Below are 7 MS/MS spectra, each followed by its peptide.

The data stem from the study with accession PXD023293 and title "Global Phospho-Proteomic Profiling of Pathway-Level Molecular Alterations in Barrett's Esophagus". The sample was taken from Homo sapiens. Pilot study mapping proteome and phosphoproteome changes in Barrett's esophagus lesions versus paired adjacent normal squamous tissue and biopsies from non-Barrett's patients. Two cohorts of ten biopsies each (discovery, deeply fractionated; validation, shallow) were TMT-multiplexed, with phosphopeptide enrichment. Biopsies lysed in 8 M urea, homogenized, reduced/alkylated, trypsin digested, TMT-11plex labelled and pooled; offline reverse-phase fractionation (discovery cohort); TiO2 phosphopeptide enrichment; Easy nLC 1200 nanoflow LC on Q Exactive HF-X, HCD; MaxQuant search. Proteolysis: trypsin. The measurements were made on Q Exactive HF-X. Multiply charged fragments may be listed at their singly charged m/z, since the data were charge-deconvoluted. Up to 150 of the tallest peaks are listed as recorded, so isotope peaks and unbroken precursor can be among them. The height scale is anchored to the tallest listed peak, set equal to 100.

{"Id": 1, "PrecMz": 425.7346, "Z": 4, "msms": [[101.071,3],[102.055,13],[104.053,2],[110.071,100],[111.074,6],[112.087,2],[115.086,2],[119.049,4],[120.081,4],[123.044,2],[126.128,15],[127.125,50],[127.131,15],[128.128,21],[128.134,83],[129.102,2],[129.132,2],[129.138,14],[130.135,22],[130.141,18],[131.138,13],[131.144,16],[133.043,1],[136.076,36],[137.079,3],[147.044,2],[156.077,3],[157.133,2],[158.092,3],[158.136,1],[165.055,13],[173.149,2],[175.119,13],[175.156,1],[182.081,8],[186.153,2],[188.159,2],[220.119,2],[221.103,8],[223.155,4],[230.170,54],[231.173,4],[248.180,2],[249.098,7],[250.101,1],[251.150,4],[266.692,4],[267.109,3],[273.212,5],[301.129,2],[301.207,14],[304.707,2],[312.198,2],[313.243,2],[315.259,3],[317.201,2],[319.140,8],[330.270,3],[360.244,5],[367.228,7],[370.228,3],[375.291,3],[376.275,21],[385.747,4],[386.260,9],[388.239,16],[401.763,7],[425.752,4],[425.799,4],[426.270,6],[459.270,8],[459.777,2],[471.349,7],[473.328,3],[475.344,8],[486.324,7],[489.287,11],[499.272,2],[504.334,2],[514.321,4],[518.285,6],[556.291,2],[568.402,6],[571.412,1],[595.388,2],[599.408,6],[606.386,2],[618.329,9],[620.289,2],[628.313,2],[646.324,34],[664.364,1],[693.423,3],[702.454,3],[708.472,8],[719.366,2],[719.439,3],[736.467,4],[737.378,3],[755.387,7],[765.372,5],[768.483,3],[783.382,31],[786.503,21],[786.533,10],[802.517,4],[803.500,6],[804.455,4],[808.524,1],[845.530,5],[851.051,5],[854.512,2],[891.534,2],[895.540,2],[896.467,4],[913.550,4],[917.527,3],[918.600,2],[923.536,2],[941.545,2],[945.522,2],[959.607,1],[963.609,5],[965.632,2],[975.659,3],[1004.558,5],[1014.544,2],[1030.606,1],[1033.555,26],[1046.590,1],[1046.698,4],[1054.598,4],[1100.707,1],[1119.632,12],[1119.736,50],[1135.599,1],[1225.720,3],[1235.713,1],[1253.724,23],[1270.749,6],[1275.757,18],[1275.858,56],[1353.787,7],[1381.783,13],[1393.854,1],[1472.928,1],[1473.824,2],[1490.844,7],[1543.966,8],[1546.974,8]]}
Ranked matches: {"(+229.16)-LQFIADHC(+57.02)PTLR": "85%"}
Precursor mass error: +0.8 ppm; Stretches of unproven order: L1-A5, C8-L11
Interpreted peaks: 101.07 = Q immonium; 110.07 = H immonium; 111.07 = H immonium+i; 112.09 = R-17 immonium; 120.08 = F immonium; 126.13 = tag reporter; 127.13 = tag reporter; 127.13 = tag reporter; 128.13 = tag reporter; 128.13 = tag reporter; 129.13 = tag reporter; 129.14 = tag reporter; 130.14 = tag reporter; 130.14 = tag reporter; 131.14 = tag reporter; 131.14 = tag reporter; 133.04 = C(cam) immonium; 158.09 = y1-17; 175.12 = y1; 230.17 = intact tag; 231.17 = intact tag+i; 315.26 = a1; 628.31 = y5-18; 646.32 = y5; 765.37 = y6-18; 783.38 = y6; 802.52 = b5; 917.53 = b6; 1054.60 = b7

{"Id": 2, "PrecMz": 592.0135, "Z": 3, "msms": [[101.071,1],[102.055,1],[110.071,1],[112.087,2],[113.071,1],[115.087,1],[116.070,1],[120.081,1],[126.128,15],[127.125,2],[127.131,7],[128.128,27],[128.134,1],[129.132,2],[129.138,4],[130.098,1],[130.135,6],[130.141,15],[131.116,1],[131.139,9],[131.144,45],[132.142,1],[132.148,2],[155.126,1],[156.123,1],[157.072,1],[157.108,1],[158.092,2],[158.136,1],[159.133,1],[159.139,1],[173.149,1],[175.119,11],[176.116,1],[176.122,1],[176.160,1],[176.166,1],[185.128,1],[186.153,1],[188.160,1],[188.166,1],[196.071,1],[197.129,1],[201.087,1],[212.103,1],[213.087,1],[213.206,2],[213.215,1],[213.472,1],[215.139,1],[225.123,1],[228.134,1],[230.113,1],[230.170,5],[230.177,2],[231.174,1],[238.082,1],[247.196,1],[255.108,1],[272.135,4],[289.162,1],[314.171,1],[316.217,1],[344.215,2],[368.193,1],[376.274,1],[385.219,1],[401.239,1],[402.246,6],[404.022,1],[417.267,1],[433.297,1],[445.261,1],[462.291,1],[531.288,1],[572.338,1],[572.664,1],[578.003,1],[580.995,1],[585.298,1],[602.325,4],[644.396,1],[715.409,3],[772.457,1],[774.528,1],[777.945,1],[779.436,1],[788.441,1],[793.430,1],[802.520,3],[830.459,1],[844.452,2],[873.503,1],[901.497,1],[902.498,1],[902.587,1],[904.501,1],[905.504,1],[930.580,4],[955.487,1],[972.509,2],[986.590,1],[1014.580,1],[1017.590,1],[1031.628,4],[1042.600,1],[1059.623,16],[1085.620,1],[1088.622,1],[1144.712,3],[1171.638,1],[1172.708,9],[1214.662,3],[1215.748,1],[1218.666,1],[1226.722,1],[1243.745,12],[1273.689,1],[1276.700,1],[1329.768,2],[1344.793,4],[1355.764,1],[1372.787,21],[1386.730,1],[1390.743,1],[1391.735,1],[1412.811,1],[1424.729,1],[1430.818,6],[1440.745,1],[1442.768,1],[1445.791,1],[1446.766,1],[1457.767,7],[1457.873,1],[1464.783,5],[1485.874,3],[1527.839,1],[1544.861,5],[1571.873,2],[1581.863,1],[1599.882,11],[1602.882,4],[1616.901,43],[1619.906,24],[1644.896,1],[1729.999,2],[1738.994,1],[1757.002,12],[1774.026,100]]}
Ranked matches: {"(+229.16)-NTK(+229.16)QEIAEINR": "99%"}
Precursor mass error: +2.0 ppm; Stretches of unproven order: none
Interpreted peaks: 101.07 = Q immonium; 102.06 = E immonium; 112.09 = R-17 immonium; 126.13 = tag reporter; 127.13 = tag reporter; 127.13 = tag reporter; 128.13 = tag reporter; 128.13 = tag reporter; 129.13 = tag reporter; 129.14 = tag reporter; 130.14 = tag reporter; 130.14 = tag reporter; 131.14 = tag reporter; 131.14 = tag reporter; 132.14 = tag reporter+i; 132.15 = tag reporter+i; 157.11 = y1-18; 158.09 = y1-17; 175.12 = y1; 176.12 = y1+i; 230.17 = intact tag; 231.17 = intact tag+i; 272.14 = y2-17; 289.16 = y2; 314.17 = internal EIA; 316.22 = a1; 344.22 = b1; 385.22 = y3-17; 402.25 = y3; 417.27 = a2; 445.26 = b2; 531.29 = y4; 585.30 = y5-17; 602.33 = y5; 715.41 = y6; 774.53 = a3; 802.52 = b3; 844.45 = y7; 902.59 = a4; 930.58 = b4; 955.49 = y8-17; 972.51 = y8; 1031.63 = a5; 1042.60 = b5-17; 1059.62 = b5; 1144.71 = a6; 1172.71 = b6; 1215.75 = a7; 1226.72 = b7-17; 1243.75 = b7; 1329.77 = y9; 1344.79 = a8; 1355.76 = b8-17; 1372.79 = b8; 1412.81 = y10-18; 1430.82 = y10; 1457.87 = a9; 1485.87 = b9; 1774.03 = prec

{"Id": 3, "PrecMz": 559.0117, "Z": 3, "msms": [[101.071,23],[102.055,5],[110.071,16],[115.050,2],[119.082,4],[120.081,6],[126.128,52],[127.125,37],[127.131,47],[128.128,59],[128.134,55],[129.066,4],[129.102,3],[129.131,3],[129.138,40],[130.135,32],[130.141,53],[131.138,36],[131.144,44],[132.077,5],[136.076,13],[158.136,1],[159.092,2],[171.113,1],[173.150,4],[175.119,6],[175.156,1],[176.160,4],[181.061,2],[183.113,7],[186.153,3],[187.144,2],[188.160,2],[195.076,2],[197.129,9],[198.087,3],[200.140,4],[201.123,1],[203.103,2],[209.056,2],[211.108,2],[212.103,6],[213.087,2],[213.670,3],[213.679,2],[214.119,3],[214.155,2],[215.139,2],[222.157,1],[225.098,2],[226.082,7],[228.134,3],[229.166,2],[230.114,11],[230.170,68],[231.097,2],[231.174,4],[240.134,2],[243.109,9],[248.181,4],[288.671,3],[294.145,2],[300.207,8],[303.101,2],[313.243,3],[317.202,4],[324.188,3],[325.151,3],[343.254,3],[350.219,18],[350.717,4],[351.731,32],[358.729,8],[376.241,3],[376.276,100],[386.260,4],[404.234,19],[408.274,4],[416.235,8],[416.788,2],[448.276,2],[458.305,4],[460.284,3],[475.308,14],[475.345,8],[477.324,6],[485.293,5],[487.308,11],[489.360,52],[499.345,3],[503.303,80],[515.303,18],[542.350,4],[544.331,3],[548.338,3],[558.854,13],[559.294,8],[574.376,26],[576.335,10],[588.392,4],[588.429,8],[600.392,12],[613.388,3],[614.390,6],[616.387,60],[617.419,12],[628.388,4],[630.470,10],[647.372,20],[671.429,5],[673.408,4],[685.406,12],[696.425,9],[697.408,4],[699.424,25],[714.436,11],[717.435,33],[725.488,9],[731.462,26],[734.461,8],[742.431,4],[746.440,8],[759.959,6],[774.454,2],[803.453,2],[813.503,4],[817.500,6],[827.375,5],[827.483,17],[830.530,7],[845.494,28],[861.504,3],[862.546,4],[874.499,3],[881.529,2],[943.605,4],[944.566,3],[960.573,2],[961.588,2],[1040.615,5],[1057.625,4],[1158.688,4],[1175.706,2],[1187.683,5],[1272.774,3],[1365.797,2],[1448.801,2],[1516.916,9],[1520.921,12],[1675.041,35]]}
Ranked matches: {"(+229.16)-SSVLTQVNQLK(+229.16)": "99%"}
Precursor mass error: +3.0 ppm; Stretches of unproven order: none
Interpreted peaks: 101.07 = Q immonium; 126.13 = tag reporter; 127.13 = tag reporter; 127.13 = tag reporter; 128.13 = tag reporter; 128.13 = tag reporter; 129.13 = tag reporter; 129.14 = tag reporter; 130.14 = tag reporter; 130.14 = tag reporter; 131.14 = tag reporter; 131.14 = tag reporter; 187.14 = internal LT-28; 197.13 = internal LT-18; 200.14 = internal QV-28; 212.10 = internal TQ-18; 214.12 = internal VN; 215.14 = internal LT; 228.13 = internal QV; 230.11 = internal TQ; 230.17 = intact tag; 231.17 = intact tag+i; 243.11 = internal NQ; 317.20 = b1; 376.24 = a2; 376.28 = y1; 404.23 = b2; 475.31 = a3; 485.29 = b3-18; 489.36 = y2; 503.30 = b3; 588.39 = a4; 600.39 = y3-17; 616.39 = b4; 617.42 = y3; 699.42 = b5-18; 714.44 = y4-17; 717.44 = b5; 731.46 = y4; 813.50 = y5-17; 817.50 = a6; 827.48 = b6-18; 830.53 = y5; 845.49 = b6; 944.57 = b7

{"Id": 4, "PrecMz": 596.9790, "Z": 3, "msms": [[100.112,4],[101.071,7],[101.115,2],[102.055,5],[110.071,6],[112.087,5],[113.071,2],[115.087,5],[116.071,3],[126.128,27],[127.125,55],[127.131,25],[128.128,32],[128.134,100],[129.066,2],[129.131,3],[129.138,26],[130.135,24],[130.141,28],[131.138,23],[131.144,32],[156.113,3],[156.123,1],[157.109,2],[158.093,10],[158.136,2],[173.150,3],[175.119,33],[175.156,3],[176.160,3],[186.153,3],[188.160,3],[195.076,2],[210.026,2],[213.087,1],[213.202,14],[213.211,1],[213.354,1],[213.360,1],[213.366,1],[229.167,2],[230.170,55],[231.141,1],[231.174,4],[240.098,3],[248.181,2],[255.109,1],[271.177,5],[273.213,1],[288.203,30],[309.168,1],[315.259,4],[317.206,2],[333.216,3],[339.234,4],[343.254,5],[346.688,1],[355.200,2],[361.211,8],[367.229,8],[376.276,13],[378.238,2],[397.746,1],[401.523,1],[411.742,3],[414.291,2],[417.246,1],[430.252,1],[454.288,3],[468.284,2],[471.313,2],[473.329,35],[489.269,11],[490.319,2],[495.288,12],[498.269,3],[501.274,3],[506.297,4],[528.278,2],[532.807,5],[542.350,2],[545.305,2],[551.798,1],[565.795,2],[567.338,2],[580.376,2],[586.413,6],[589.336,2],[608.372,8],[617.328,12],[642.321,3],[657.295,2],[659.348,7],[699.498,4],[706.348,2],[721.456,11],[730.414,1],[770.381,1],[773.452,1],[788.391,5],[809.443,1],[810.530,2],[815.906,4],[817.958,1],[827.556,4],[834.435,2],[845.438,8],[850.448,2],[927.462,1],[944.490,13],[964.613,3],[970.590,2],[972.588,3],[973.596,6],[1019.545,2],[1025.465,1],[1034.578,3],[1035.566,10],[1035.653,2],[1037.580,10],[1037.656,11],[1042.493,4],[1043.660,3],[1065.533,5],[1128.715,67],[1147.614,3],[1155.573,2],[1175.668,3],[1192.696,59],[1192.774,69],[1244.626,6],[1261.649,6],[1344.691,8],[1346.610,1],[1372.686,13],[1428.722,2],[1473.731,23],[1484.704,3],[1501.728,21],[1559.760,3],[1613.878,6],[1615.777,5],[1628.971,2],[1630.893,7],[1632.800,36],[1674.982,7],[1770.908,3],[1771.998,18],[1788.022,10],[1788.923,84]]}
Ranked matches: {"(+229.16)-MQQLDRENQELR": "99%"}
Precursor mass error: +0.0 ppm; Stretches of unproven order: none
Interpreted peaks: 101.07 = Q immonium; 102.06 = E immonium; 112.09 = R-17 immonium; 126.13 = tag reporter; 127.13 = tag reporter; 127.13 = tag reporter; 128.13 = tag reporter; 128.13 = tag reporter; 129.13 = tag reporter; 129.14 = tag reporter; 130.14 = tag reporter; 130.14 = tag reporter; 131.14 = tag reporter; 131.14 = tag reporter; 157.11 = y1-18; 158.09 = y1-17; 175.12 = y1; 230.17 = intact tag; 231.17 = intact tag+i; 271.18 = y2-17; 288.20 = y2; 333.22 = a1; 361.21 = b1; 417.25 = y3; 489.27 = b2; 501.27 = b6^2; 528.28 = y4-17; 545.31 = y4; 565.80 = b7^2; 589.34 = a3; 617.33 = b3; 642.32 = y5-17; 659.35 = y5; 706.35 = y11-17^2; 730.41 = b4; 770.38 = y6-18; 788.39 = y6; 845.44 = b5; 927.46 = y7-17; 944.49 = y7; 1042.49 = y8-17; 1155.57 = y9-17; 1244.63 = b8; 1344.69 = a9; 1372.69 = b9; 1428.72 = y11; 1473.73 = a10; 1484.70 = b10-17; 1501.73 = b10; 1788.92 = prec

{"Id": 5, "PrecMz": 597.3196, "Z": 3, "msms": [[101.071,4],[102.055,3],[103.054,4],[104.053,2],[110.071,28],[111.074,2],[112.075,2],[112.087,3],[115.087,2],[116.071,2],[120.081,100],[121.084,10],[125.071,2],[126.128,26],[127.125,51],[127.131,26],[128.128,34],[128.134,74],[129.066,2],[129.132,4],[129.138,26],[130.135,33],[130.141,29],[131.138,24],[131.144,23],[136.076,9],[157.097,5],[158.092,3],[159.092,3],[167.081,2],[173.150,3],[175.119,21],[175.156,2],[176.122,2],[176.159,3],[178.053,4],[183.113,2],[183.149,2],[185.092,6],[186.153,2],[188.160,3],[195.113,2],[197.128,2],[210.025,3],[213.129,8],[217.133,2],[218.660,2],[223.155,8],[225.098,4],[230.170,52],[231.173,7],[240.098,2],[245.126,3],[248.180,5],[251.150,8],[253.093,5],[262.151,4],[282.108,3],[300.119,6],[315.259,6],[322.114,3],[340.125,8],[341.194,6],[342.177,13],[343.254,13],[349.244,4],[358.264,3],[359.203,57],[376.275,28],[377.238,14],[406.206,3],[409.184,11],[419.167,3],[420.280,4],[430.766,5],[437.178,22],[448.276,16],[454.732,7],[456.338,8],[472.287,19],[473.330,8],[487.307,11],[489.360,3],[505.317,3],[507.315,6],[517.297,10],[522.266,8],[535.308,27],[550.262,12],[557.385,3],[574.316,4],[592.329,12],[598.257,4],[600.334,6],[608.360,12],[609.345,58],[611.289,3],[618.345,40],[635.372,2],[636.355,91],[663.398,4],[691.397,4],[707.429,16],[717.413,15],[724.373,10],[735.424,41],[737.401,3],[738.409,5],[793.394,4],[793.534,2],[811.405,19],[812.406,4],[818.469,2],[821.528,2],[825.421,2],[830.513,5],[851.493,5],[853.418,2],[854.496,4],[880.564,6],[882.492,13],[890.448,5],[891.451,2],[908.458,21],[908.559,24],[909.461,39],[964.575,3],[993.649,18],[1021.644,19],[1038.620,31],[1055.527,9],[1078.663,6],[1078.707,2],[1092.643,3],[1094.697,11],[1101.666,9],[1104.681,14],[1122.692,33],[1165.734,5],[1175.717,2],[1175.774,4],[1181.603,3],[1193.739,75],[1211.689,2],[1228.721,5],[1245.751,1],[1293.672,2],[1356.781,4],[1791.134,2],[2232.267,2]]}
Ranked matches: {"(+229.16)-FASTVFPSDHIPSR": "99%"}
Precursor mass error: +0.4 ppm; Stretches of unproven order: none
Interpreted peaks: 110.07 = H immonium; 111.07 = H immonium+i; 112.09 = R-17 immonium; 120.08 = F immonium; 121.08 = F immonium+i; 126.13 = tag reporter; 127.13 = tag reporter; 127.13 = tag reporter; 128.13 = tag reporter; 128.13 = tag reporter; 129.13 = tag reporter; 129.14 = tag reporter; 130.14 = tag reporter; 130.14 = tag reporter; 131.14 = tag reporter; 131.14 = tag reporter; 157.10 = internal PS-28; 158.09 = y1-17; 167.08 = internal PS-18; 175.12 = y1; 176.12 = y1+i; 185.09 = internal PS; 223.16 = internal HI-28; 225.10 = internal DH-28; 230.17 = intact tag; 231.17 = intact tag+i; 245.13 = y2-17; 251.15 = internal HI; 253.09 = internal DH; 262.15 = y2; 282.11 = internal PSD-18; 300.12 = internal PSD; 322.11 = internal SDH-18; 340.13 = internal SDH; 341.19 = y3-18; 342.18 = y3-17; 349.24 = a1; 359.20 = y3; 377.24 = b1; 406.21 = y7^2; 420.28 = a2; 437.18 = internal PSDH; 448.28 = b2; 454.73 = y8^2; 472.29 = y4; 507.32 = a3; 517.30 = b3-18; 535.31 = b3; 550.26 = internal PSDHI; 608.36 = a4; 609.35 = y5; 618.35 = b4-18; 636.36 = b4; 707.43 = a5; 717.41 = b5-18; 724.37 = y6; 735.42 = b5; 793.39 = y7-18; 811.41 = y7; 812.41 = y7+i; 854.50 = a6; 882.49 = b6; 890.45 = y8-18; 891.45 = y8-18+i; 908.46 = y8; 1055.53 = y9; 1181.60 = b9

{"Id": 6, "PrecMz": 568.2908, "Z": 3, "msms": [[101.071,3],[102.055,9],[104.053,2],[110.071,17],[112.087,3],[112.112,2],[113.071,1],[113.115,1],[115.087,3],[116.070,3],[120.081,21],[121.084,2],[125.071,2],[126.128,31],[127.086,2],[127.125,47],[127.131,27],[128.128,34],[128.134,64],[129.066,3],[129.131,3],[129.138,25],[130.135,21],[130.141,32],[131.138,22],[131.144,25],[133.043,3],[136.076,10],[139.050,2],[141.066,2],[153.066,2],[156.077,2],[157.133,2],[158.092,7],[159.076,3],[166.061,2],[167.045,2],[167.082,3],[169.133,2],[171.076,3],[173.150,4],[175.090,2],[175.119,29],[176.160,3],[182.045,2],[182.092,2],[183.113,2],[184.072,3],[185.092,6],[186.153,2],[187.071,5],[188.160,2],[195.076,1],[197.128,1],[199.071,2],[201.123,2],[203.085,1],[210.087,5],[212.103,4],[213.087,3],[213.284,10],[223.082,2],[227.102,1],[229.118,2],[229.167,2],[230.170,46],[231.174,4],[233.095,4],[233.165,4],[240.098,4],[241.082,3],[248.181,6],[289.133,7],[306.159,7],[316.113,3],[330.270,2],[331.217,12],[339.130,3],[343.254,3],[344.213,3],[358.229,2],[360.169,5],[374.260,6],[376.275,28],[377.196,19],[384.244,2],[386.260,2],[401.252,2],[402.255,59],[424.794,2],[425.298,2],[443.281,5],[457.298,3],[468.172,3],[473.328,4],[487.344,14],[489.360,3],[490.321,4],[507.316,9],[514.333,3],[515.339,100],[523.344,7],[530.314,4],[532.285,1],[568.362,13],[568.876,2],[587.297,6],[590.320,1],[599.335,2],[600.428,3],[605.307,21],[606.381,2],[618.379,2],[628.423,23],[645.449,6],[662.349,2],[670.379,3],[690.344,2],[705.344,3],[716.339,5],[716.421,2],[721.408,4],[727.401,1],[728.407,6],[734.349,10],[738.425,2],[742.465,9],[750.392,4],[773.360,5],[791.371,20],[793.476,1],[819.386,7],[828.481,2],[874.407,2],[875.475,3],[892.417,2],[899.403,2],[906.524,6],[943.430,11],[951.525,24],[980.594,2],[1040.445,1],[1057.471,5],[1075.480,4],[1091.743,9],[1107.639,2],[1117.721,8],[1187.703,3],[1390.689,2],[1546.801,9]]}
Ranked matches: {"(+229.16)-NVSC(+57.02)EVDM(+15.99)FK(+229.16)": "90%"}
Precursor mass error: +2.0 ppm; Stretches of unproven order: V6-D7
Interpreted peaks: 102.06 = E immonium; 104.05 = M immonium; 120.08 = F immonium; 121.08 = F immonium+i; 126.13 = tag reporter; 127.13 = tag reporter; 127.13 = tag reporter; 128.13 = tag reporter; 128.13 = tag reporter; 129.13 = tag reporter; 129.14 = tag reporter; 130.14 = tag reporter; 130.14 = tag reporter; 131.14 = tag reporter; 131.14 = tag reporter; 133.04 = C(cam) immonium; 230.17 = intact tag; 231.17 = intact tag+i; 344.21 = b1; 376.28 = y1; 443.28 = b2; 523.34 = y2; 530.31 = b3; 606.38 = y3-64; 662.35 = a4; 670.38 = y3; 690.34 = b4; 721.41 = y4-64; 819.39 = b5

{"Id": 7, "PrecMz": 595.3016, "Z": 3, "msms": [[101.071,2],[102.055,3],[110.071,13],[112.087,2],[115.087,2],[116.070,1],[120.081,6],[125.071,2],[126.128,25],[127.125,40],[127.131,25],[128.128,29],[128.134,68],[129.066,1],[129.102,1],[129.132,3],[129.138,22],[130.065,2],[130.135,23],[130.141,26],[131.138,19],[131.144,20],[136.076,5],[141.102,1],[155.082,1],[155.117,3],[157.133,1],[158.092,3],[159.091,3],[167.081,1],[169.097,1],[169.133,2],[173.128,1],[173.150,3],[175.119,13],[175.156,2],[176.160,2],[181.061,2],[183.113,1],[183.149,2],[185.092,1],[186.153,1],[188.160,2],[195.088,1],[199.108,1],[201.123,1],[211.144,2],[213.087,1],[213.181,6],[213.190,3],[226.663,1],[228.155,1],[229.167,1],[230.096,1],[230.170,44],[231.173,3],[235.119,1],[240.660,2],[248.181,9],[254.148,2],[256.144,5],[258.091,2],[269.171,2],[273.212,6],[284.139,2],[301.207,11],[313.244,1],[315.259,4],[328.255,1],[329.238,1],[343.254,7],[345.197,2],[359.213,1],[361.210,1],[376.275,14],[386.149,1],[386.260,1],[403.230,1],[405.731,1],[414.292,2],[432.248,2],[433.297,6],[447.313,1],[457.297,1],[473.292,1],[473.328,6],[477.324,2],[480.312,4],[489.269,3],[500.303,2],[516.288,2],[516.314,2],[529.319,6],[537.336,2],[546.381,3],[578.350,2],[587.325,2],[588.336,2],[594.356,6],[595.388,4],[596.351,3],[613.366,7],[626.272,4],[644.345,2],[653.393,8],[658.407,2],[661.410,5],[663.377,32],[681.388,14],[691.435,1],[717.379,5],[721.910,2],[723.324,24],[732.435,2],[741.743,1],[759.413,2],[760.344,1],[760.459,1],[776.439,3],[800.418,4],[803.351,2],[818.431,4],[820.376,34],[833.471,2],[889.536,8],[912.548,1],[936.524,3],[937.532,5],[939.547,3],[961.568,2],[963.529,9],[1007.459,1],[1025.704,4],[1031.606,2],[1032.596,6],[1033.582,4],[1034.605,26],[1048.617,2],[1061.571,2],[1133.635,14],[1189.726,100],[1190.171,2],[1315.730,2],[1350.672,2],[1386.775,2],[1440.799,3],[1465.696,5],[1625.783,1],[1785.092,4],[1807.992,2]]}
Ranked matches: {"(+229.16)-LHGGSPWPPC(+57.02)QYR": "99%"}
Precursor mass error: +0.2 ppm; Stretches of unproven order: G4-S5, P6-W7, C10-Y12
Interpreted peaks: 101.07 = Q immonium; 110.07 = H immonium; 112.09 = R-17 immonium; 126.13 = tag reporter; 127.13 = tag reporter; 127.13 = tag reporter; 128.13 = tag reporter; 128.13 = tag reporter; 129.13 = tag reporter; 129.14 = tag reporter; 130.14 = tag reporter; 130.14 = tag reporter; 131.14 = tag reporter; 131.14 = tag reporter; 136.08 = Y immonium; 158.09 = y1-17; 159.09 = W immonium; 175.12 = y1; 230.17 = intact tag; 231.17 = intact tag+i; 240.66 = b2^2; 269.17 = b3^2; 315.26 = a1; 343.25 = b1; 386.15 = internal PC(+57.02)Q; 480.31 = b2; 537.34 = b3; 626.27 = y4; 653.39 = a5; 663.38 = b5-18; 681.39 = b5; 723.32 = y5; 803.35 = y6-17; 820.38 = y6; 1033.58 = a8; 1061.57 = b8